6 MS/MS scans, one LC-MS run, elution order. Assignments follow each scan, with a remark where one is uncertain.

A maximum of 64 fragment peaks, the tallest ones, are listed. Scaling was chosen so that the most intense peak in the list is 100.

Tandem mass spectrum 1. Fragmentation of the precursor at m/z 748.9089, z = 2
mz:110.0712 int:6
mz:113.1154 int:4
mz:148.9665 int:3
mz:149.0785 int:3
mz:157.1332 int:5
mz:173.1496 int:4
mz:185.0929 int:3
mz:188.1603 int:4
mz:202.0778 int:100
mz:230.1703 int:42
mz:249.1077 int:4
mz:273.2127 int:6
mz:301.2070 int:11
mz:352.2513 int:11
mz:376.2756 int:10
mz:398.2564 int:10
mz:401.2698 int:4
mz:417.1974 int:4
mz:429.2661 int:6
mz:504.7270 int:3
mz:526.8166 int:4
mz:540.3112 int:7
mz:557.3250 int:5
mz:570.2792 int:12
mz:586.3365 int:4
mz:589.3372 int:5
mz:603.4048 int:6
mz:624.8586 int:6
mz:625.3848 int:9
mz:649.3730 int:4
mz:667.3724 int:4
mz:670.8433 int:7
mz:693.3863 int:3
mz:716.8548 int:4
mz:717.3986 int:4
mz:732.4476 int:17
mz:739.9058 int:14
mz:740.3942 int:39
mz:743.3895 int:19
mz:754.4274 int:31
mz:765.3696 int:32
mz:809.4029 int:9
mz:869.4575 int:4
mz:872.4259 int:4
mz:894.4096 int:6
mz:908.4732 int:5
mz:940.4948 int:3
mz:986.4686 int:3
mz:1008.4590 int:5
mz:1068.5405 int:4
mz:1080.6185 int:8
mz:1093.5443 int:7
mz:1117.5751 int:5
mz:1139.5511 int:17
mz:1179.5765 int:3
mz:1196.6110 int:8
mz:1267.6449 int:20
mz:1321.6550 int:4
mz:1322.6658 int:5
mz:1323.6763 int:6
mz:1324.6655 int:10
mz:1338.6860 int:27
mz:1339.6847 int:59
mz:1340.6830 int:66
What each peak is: y1+ +K[TMT6plex] = 376.2756, y3+ +NL = 603.4048, y4+ +E[Cation:Na] = 754.4274, y5+ +D = 869.4575, y6+ +A = 940.4948, y7+ +Q = 1068.5405, y8+ +Q = 1196.6110, b1+ +[TMT6plex]-A = 301.2070, b2+ +Q = 429.2661, b3+ +Q = 557.3250, b5+ +AD = 743.3895, b6+ +E[Cation:Na] = 894.4096, b7+ +N = 1008.4590, y8-NH3+ = 1179.5765, a1+ = 273.2127, a2+ = 401.2698, parent-H2O++ = 739.9058, parent-NH3++ = 740.3942, cleaved tag = 230.1703
Putative peptide: [TMT6plex]-AQQADENLK[TMT6plex], carrying a sodium ion in place of a proton (+21.982 Da) at an undetermined site (0.90)
Protein: Type VI secretion system contractile sheath protein TssC (EU348_16560, A0A411DQQ7)
Location: 101-109

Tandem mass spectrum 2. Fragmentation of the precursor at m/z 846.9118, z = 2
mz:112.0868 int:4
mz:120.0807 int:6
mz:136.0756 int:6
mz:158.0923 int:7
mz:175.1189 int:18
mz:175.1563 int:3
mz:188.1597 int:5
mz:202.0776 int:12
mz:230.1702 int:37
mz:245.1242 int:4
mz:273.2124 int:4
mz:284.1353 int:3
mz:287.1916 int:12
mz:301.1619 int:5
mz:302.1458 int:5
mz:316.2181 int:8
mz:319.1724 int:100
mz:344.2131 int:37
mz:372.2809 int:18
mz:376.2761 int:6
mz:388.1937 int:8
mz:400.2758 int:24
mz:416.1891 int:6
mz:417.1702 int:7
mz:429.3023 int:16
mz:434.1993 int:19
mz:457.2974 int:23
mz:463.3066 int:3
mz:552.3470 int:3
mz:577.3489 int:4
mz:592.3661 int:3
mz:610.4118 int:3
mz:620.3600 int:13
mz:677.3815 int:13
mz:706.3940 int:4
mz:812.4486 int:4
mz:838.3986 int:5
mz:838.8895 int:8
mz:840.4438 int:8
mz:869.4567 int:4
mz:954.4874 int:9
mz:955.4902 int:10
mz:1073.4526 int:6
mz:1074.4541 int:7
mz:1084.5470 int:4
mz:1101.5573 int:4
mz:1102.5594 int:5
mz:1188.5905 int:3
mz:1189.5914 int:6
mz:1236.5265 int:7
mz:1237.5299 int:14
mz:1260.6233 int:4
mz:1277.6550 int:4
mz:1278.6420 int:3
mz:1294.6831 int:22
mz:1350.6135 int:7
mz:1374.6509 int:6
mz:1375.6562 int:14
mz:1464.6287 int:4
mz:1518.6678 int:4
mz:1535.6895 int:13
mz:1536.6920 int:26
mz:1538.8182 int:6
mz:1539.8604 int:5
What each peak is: y1+ +R = 175.1189, y3+ +GS = 319.1724, y4+ +N[Deamidated] = 434.1993, y11+ = 1236.5265, b1+ +[TMT6plex]-N = 344.2131, b2+ +I = 457.2974, b3+ +Y = 620.3600, b4+ +G = 677.3815, b5+ +Y = 840.4438, b6+ +N = 954.4874, b7+ +F = 1101.5573, b8+ +S = 1188.5905, b10+ +AN[Deamidated] = 1374.6509, y1-NH3+ = 158.0923, y2-NH3+ = 245.1242, y3-H2O+ = 301.1619, y3-NH3+ = 302.1458, y4-H2O+ = 416.1891, y4-NH3+ = 417.1702, a1+ = 316.2181, a2+ = 429.3023, a3+ = 592.3661, a5+ = 812.4486, parent-NH3++ = 838.3986, imm(R-NH3) = 112.0868, imm(F) = 120.0807, imm(Y) = 136.0756, cleaved tag = 230.1702, b6+ M+1 = 955.4902, b7+ M+1 = 1102.5594
Putative peptide: [TMT6plex]-NIYGYNFSAN[Deamidated]GSR (0.99)
Error: -0.9 ppm
Cleavages seen: 11 of 12
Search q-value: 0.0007
Protein: TonB-dependent receptor (EU348_19055, A0A411DS12)
Location: 703-715

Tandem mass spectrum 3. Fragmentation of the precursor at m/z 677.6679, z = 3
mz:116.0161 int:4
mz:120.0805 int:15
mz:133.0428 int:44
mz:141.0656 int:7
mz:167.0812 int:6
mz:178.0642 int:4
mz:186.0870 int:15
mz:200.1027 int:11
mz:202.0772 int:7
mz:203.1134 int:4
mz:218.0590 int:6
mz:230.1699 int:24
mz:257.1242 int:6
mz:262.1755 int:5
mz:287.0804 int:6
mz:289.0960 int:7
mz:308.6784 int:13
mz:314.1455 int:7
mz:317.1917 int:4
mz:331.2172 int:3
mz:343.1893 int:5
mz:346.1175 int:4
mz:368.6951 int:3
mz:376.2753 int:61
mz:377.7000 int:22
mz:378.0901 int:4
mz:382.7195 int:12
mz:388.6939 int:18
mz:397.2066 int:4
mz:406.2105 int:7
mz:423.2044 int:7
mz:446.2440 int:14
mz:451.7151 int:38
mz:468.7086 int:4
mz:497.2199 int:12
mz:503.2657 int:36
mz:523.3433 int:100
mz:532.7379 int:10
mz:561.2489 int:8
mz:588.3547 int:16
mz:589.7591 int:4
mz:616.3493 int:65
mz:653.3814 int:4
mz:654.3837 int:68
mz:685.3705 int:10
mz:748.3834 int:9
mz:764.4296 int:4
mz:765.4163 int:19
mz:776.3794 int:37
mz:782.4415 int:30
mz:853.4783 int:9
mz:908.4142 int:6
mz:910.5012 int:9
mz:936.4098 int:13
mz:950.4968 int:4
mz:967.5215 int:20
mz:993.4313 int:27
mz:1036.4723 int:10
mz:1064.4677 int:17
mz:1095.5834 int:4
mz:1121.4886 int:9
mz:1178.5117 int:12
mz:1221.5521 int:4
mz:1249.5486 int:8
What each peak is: y1+ +K[TMT6plex] = 376.2753, y2+ +F = 523.3433, y2++ = 262.1755, y3+ +M = 654.3837, y4+ +Q = 782.4415, y5+ +A = 853.4783, y6+ +G = 910.5012, y7+ +G = 967.5215, y9+ +GA = 1095.5834, b1+ +[TMT6plex]-T = 331.2172, b2+ +N[Deamidated] = 446.2440, b3+ +G = 503.2657, b4+ +L = 616.3493, b5+ +C[Carbamidomethyl] = 776.3794, b6+ +C[Carbamidomethyl] = 936.4098, b7+ +G = 993.4313, b8+ +A = 1064.4677, b9+ +G = 1121.4886, b10+ +G = 1178.5117, b11+ +A = 1249.5486, y4-H2O+ = 764.4296, y4-NH3+ = 765.4163, y7-NH3+ = 950.4968, a4+ = 588.3547, a5+ = 748.3834, a6+ = 908.4142, a8+ = 1036.4723, a11+ = 1221.5521, int(GAG) = 186.0870, int(AQ) = 200.1027, int(C[Carbamidomethyl]G) = 218.0590, int(GAQ) = 257.1242, int(C[Carbamidomethyl]GA) = 289.0960, int(GGAQ) = 314.1455, int(C[Carbamidomethyl]GAG) = 346.1175, int(C[Carbamidomethyl]C[Carbamidomethyl]G) = 378.0901, imm(F) = 120.0805, imm(C(cam)) = 133.0428, cleaved tag = 230.1699
Putative peptide: [TMT6plex]-TN[Deamidated]GLC[Carbamidomethyl]C[Carbamidomethyl]GAGGAQMFK[TMT6plex] (0.99)
Error: +1.4 ppm
Cleavages seen: 14 of 14
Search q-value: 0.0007

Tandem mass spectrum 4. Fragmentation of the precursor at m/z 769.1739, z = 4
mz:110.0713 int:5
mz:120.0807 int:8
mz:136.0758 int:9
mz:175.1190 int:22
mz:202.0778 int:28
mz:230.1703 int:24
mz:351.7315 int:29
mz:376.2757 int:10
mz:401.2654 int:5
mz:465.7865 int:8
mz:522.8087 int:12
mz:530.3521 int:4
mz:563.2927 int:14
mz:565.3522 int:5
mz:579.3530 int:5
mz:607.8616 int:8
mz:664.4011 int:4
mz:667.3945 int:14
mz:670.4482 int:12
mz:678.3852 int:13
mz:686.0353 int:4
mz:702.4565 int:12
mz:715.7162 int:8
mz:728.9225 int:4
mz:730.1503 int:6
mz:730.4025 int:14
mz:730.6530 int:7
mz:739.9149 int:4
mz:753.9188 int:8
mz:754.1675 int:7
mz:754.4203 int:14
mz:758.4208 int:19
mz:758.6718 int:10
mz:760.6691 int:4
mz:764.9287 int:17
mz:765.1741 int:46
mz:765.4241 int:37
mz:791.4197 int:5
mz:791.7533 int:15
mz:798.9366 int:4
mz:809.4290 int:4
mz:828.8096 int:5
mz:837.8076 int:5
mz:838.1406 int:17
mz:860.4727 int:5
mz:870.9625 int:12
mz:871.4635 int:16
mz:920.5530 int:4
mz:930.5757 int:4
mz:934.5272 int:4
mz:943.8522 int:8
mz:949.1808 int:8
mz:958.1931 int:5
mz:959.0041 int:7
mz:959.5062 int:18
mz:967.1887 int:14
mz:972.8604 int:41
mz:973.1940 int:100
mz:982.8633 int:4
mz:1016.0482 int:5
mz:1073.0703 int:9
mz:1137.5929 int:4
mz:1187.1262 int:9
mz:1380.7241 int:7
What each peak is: y1+ +R = 175.1190, y5+ = 563.2927, y6+ +K[TMT6plex] = 920.5530, y10++ = 667.3945, y12++ +FD[Cation:Na] = 809.4290, y15++ +GLE = 959.0041, y19+++ = 791.4197, b2+ +[TMT6plex]-K[TMT6plex]D = 702.4565, b2++ = 351.7315, b3++ +V = 401.2654, b4+ +E = 930.5757, b4++ = 465.7865, b5++ +N = 522.8087, b6++ +L = 579.3530, b7++ +G = 607.8616, b8++ +L = 664.4011, b9++ +E = 728.9225, b11++ +FD[Cation:Na] = 870.9625, b16+++ = 837.8076, b20+++ = 967.1887, parent-NH3++++ = 764.9287, int(VNVK[TMT6plex]) = 670.4482, imm(F) = 120.0807, imm(Y) = 136.0758, cleaved tag = 230.1703, parent-NH3++++ M+1 = 765.1741, parent-NH3++++ M+2 = 765.4241, b11++ M+1 = 871.4635
Putative peptide: [TMT6plex]-K[TMT6plex]DVENLGLEFDTVNVK[TMT6plex]PGYAR + a sodium ion in place of a proton (+21.982 Da) (site open) (0.90)
Protein: Large ribosomal subunit protein bL9 (rplI, A0A1Z3W0V5)
Location: 7-27

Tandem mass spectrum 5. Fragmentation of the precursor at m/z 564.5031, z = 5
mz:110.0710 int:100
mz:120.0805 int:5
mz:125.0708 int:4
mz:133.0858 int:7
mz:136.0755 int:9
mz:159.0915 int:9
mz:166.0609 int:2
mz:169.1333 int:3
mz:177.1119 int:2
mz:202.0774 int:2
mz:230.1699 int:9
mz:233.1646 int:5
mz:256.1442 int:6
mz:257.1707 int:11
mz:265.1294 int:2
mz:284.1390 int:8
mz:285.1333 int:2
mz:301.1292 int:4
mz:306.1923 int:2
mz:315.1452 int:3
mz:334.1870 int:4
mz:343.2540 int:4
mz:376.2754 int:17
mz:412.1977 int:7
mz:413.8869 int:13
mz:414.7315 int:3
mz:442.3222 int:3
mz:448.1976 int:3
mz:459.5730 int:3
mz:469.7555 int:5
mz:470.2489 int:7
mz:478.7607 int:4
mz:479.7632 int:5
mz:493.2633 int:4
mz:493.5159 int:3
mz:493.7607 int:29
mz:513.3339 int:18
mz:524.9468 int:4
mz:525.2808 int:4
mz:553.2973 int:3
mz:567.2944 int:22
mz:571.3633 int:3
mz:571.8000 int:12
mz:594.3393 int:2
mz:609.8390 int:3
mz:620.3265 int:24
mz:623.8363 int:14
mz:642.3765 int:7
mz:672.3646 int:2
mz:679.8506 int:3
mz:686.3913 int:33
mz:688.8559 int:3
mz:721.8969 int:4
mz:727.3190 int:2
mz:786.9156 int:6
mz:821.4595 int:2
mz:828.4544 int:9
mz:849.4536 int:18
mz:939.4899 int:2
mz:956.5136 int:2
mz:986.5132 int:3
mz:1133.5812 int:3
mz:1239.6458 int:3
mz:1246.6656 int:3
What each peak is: nothing assigned
Putative peptide: unidentified

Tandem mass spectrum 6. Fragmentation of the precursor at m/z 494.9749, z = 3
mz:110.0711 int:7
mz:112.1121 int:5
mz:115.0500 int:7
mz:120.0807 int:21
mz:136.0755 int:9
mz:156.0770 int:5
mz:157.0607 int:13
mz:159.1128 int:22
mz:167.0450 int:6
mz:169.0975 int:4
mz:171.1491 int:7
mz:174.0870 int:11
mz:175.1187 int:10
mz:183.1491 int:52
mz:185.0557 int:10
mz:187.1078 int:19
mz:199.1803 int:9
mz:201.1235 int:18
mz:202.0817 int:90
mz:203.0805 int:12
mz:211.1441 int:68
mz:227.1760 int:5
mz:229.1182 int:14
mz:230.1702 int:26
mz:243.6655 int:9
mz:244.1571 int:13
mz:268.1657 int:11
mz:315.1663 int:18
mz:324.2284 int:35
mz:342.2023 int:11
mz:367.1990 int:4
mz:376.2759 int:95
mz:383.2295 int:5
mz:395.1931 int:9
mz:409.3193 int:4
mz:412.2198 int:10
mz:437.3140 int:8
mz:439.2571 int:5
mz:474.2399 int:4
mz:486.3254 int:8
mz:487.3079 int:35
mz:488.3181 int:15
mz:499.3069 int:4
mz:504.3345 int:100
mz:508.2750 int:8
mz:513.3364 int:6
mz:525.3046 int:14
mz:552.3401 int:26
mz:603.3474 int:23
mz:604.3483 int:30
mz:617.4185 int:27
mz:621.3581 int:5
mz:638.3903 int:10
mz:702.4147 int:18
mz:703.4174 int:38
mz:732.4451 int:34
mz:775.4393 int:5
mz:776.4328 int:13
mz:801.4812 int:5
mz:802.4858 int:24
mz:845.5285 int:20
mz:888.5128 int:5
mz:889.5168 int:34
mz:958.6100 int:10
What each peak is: y1+ +K[TMT6plex] = 376.2759, y2+ +Q = 504.3345, y3+ +I = 617.4185, y4+ +D = 732.4451, y5+ +L = 845.5285, y6+ +I = 958.6100, b2+ +SN = 202.0817, b3+ +L = 315.1663, b4+ +P = 412.2198, b5+ +I = 525.3046, b6+ +I = 638.3903, y2-H2O+ = 486.3254, y2-NH3+ = 487.3079, y2-NH3++ = 244.1571, b2-NH3+ = 185.0557, b4-NH3+ = 395.1931, b5-NH3+ = 508.2750, b6-NH3+ = 621.3581, a2+ = 174.0870, int(LP-CO) = 183.1491, int(II-CO) = 199.1803, int(LD-CO) = 201.1235, int(LP) = 211.1441, int(II) = 227.1760, int(LD) = 229.1182, int(LPI) = 324.2284, int(ILD) = 342.2023, int(LPII) = 437.3140, int(PIILD) = 552.3401, cleaved tag = 230.1702
Putative peptide: SNLPIILDIQK[TMT6plex] (0.99)
Error: +0.6 ppm
Cleavages seen: 9 of 10
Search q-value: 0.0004
Protein: Alpha-2-macroglobulin domain-containing protein (EU348_02905, A0A411DIF3)
Location: 44-54

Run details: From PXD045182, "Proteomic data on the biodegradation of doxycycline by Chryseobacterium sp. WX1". Derived from Chryseobacterium sp. P567. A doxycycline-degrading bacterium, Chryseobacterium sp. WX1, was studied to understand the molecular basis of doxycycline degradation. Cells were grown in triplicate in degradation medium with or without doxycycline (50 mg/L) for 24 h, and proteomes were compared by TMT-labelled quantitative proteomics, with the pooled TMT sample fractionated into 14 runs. The sample: strain: WX1; material: cells; time: 24 h; medium: doxycycline degradation medium. The enzyme used for digestion was trypsin. Peptides were fragmented with HCD and the spectra were recorded on Orbitrap Exploris 480.